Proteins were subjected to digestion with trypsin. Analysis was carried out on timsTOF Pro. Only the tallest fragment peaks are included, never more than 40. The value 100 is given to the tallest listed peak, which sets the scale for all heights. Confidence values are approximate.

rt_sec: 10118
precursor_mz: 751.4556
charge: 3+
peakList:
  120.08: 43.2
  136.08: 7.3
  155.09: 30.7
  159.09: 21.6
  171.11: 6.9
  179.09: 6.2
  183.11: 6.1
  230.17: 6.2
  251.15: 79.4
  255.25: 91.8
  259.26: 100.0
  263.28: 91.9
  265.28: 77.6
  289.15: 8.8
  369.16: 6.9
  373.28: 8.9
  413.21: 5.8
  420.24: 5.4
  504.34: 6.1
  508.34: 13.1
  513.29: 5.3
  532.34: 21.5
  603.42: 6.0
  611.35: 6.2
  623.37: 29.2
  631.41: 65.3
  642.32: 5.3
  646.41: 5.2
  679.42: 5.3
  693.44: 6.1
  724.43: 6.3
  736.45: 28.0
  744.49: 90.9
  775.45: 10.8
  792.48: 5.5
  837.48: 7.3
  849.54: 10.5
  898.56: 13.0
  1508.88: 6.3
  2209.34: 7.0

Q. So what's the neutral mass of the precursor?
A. Computed: 2251.345 Da. Method: (m/z − 1.00728) × 3.

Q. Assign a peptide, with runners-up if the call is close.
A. [TMTpro]-NLVLPGIGSFTIIDGK[TMTpro]
Certainty: firm

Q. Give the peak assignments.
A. imm(F) (120.08), a2 (504.34), y2 (508.34), b2 (532.34), a3 (603.42), y3 (623.37), b3 (631.41), y4 (736.45), b4 (744.49), y5 (849.54), b6 (898.56), y12 (1508.88)

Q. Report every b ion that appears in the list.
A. b2, b3, b4 and b6.

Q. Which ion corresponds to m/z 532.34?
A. What appears at m/z 532.34 is b2, namely the first 2 residues (NL), charge 1+.

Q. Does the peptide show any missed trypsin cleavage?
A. No missed sites.